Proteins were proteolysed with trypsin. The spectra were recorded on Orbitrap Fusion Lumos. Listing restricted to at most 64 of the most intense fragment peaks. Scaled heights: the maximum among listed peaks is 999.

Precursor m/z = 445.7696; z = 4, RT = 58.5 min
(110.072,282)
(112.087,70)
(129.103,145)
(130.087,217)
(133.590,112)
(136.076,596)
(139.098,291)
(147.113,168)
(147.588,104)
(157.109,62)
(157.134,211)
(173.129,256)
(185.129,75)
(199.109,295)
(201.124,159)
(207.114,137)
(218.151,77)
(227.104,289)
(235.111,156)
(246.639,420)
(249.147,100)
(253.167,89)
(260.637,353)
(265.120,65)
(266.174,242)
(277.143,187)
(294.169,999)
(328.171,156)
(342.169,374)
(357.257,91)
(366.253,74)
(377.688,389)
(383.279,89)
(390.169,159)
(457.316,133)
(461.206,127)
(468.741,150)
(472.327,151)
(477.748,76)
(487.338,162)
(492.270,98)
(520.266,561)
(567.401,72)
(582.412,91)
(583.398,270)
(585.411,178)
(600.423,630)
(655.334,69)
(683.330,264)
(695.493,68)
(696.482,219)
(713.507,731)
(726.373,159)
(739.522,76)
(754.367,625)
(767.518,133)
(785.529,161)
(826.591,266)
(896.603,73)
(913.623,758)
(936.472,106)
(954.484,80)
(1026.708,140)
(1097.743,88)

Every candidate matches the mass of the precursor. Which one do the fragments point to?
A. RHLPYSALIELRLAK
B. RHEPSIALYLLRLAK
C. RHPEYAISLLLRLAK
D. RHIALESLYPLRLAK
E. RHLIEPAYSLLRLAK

C, i.e. RHPEYAISLLLRLAK. The b and y ion matches total 6 for A, 10 for B, 21 for C, 6 for D and 8 for E.

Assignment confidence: 0.99
Fragment ions:
110.07,immonium H
112.09,immonium R-NH3
129.10,y1-H2O
130.09,y1-NH3
136.08,immonium Y
147.11,y1
147.59,b2(2+)
157.13,internal AI-CO
185.13,internal AI
199.11,internal PE-CO
201.12,y2-NH3
207.11,internal YA-CO
218.15,y2
227.10,internal PE
235.11,internal YA
260.64,b4(2+)
266.17,a2
277.14,b2-NH3
294.17,b2
342.17,b5(2+)
357.26,y6(2+)
377.69,b6(2+)
383.28,internal LLR
390.17,internal PEY
457.32,y8(2+)
461.21,internal PEYA
468.74,b8-H2O(2+)
477.75,b8(2+)
487.34,y4
492.27,a4
520.27,b4
583.40,y5-NH3
600.42,y5
655.33,a5
683.33,b5
696.48,y6-NH3
713.51,y6
726.37,a6
754.37,b6
826.59,y7
896.60,y8-NH3
913.62,y8
936.47,b8-H2O
954.48,b8
1026.71,y9
1097.74,y10